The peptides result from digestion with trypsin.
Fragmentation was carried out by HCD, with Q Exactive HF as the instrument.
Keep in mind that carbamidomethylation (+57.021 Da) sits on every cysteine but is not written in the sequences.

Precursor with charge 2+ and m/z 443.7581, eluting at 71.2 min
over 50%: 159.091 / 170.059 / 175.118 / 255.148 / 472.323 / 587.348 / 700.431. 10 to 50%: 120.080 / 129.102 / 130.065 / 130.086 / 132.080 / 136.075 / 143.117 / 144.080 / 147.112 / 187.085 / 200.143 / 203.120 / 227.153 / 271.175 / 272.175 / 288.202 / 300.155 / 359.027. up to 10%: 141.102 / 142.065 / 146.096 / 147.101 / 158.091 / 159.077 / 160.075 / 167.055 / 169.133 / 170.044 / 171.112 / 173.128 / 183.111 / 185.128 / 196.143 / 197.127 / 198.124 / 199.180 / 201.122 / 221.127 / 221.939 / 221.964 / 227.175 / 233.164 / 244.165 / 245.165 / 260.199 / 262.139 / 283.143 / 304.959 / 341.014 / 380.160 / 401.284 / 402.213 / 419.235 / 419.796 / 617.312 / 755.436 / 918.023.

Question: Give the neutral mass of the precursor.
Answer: Neutral mass = 2 × (m/z − 1.00728) = 885.502 Da.

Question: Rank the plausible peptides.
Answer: WLDALIR - 0.99

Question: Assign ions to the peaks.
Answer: {"y1": 175.118, "y2": 288.202, "y3": 401.284, "y4": 472.323, "y5": 587.348, "y6": 700.431, "y1-NH3": 158.091, "y2-NH3": 271.175, "a2": 272.175, "internal AL": 185.128, "internal LI-CO": 199.180, "internal LI": 227.175, "internal LDA": 300.155, "immonium W": 159.091}

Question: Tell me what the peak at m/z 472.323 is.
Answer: That peak, m/z 472.323, is y4: the last 4 residues (ALIR), charge 1+.